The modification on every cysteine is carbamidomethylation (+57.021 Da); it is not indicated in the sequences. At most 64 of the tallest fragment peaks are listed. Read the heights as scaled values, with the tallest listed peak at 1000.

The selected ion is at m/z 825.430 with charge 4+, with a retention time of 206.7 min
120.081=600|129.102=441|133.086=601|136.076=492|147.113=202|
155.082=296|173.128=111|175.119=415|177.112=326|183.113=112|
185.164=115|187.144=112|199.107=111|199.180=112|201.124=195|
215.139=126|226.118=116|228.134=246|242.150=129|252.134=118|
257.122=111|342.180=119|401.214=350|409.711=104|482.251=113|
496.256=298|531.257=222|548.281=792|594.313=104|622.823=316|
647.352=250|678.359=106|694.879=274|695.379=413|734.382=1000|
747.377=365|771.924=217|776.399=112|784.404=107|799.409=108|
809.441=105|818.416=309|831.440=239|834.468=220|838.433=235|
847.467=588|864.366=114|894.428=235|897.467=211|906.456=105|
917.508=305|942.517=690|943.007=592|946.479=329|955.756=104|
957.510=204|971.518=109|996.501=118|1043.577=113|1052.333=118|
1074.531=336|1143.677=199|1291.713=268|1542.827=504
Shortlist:
- GPPGPGAAAAAQQLGLGPPFPGPPFSILSVFPER selected as M+1 - 90%
Formula: C155H233N39O41 | Organism: Homo sapiens
Explained peaks:
120.081=600 <F immonium>|129.102=441 <?>|133.086=601 <?>|136.076=492 <?>|147.113=202 <?>|
155.082=296 <b2>|173.128=111 <internal SI-28>|175.119=415 <y1>|177.112=326 <?>|183.113=112 <internal SI-18>|
185.164=115 <?>|187.144=112 <?>|199.107=111 <?>|199.180=112 <?>|201.124=195 <internal SI>|
215.139=126 <?>|226.118=116 <internal PGA>|228.134=246 <internal GLG>|242.150=129 <internal QL>|252.134=118 <b3>|
257.122=111 <internal QQ>|342.180=119 <internal PPF>|401.214=350 <y3>|409.711=104 <?>|482.251=113 <?>|
496.256=298 <internal PPFPG>|531.257=222 <y4-17>|548.281=792 <y4>|594.313=104 <?>|622.823=316 <?>|
647.352=250 <y5>|678.359=106 <?>|694.879=274 <y12^2+>|695.379=413 <y12^2+ M+1>|734.382=1000 <y6>|
747.377=365 <b10>|771.924=217 <y14^2+>|776.399=112 <?>|784.404=107 <?>|799.409=108 <?>|
809.441=105 <?>|818.416=309 <b11>|831.440=239 <?>|834.468=220 <?>|838.433=235 <?>|
847.467=588 <y7>|864.366=114 <?>|894.428=235 <?>|897.467=211 <?>|906.456=105 <?>|
917.508=305 <?>|942.517=690 <?>|943.007=592 <?>|946.479=329 <b12>|955.756=104 <?>|
957.510=204 <?>|971.518=109 <?>|996.501=118 <?>|1043.577=113 <?>|1052.333=118 <?>|
1074.531=336 <b13>|1143.677=199 <?>|1291.713=268 <y11>|1542.827=504 <y14>

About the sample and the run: The biological material was derived from Homo sapiens. Recorded for this sample: run type: fraction series; strain: HEK293; material: cells; dose: 250 µg peptide; fraction: 05. Proteins were cut into peptides with trypsin. Fragmentation by HCD.